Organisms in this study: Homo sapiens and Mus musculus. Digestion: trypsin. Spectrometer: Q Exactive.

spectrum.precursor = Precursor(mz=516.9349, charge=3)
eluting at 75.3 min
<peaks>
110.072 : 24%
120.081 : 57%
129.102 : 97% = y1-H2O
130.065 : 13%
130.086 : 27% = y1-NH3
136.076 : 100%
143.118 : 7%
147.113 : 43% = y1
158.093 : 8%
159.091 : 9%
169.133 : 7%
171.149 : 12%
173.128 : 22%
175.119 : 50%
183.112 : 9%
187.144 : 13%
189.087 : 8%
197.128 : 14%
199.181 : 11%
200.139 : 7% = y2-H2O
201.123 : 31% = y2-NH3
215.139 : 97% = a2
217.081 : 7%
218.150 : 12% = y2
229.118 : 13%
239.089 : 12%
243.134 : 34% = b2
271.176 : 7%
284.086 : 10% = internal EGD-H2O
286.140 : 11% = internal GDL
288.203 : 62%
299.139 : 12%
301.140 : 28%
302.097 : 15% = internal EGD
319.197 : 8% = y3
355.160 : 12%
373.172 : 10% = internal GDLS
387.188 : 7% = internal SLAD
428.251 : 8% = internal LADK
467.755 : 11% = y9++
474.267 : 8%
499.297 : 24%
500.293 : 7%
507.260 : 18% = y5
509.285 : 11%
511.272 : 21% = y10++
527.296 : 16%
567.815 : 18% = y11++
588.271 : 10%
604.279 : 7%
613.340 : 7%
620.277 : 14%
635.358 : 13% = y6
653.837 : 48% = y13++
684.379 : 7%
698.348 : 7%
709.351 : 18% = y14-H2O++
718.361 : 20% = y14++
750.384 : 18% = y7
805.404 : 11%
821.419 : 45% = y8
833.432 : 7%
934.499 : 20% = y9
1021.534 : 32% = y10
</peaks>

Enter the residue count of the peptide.
A total of 15 residues.

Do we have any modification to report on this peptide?
No modifications to list.

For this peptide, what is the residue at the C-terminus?
Lysine (K)

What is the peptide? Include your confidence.
  LEGDLSLADKGMTAK [very high, 99%]

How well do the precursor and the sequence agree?
Against the calculated m/z of 516.9361, the error is -2.3 ppm.

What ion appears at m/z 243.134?
The peak at m/z 243.134 is the ion b2, which here means the first 2 residues (LE), charge 1+.

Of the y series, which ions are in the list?
y1, y2, y3, y5, y6, y7, y8, y9, y10, y11, y13 and y14.